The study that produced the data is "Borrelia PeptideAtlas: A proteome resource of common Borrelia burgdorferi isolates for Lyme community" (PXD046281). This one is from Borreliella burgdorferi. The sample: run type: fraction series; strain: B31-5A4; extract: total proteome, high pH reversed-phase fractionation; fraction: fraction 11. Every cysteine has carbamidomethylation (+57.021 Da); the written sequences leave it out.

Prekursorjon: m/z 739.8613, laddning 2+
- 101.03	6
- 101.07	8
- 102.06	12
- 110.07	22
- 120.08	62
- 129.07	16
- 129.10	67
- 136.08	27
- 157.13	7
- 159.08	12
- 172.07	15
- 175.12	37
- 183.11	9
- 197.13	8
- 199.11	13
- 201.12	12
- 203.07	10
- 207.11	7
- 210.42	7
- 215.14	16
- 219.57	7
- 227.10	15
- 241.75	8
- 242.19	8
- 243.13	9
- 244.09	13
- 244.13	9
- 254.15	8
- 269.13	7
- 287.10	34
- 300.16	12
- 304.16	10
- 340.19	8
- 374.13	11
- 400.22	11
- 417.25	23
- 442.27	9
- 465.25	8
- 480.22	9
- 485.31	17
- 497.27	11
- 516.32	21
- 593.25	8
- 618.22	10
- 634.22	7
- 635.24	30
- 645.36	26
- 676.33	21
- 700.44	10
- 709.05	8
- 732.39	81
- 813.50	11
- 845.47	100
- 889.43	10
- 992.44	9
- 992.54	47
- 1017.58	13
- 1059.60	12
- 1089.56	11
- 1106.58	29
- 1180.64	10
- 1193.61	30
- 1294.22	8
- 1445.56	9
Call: [+42.0106]-GADSNFLSEVLER
Match confidence: 99%
Alternatives: none
Mods: acetylation on the N-terminus
Formula: C63H99N17O24
Mass error: +2.1 ppm
Matched intensity: 48%
Bonds covered: 10 of 12
Observed mass: 1477.708 Da
Ions assigned:
- 101.03	6 n/a
- 101.07	8 n/a
- 102.06	12 immonium E
- 110.07	22 n/a
- 120.08	62 immonium F
- 129.07	16 n/a
- 129.10	67 n/a
- 136.08	27 n/a
- 157.13	7 n/a
- 159.08	12 n/a
- 172.07	15 n/a
- 175.12	37 y1
- 183.11	9 LS-H2O internal
- 197.13	8 n/a
- 199.11	13 n/a
- 201.12	12 LS internal
- 203.07	10 DS internal
- 207.11	7 n/a
- 210.42	7 n/a
- 215.14	16 LE-CO internal
- 219.57	7 n/a
- 227.10	15 n/a
- 241.75	8 n/a
- 242.19	8 n/a
- 243.13	9 LE internal
- 244.09	13 n/a
- 244.13	9 n/a
- 254.15	8 n/a
- 269.13	7 n/a
- 287.10	34 n/a
- 300.16	12 n/a
- 304.16	10 y2
- 340.19	8 n/a
- 374.13	11 n/a
- 400.22	11 y3-NH3
- 417.25	23 y3
- 442.27	9 n/a
- 465.25	8 n/a
- 480.22	9 n/a
- 485.31	17 n/a
- 497.27	11 n/a
- 516.32	21 y4
- 593.25	8 n/a
- 618.22	10 n/a
- 634.22	7 n/a
- 635.24	30 n/a
- 645.36	26 y5
- 676.33	21 n/a
- 700.44	10 n/a
- 709.05	8 n/a
- 732.39	81 y6
- 813.50	11 n/a
- 845.47	100 y7
- 889.43	10 n/a
- 992.44	9 n/a
- 992.54	47 y8
- 1017.58	13 n/a
- 1059.60	12 n/a
- 1089.56	11 y9-NH3
- 1106.58	29 y9
- 1180.64	10 n/a
- 1193.61	30 y10
- 1294.22	8 n/a
- 1445.56	9 n/a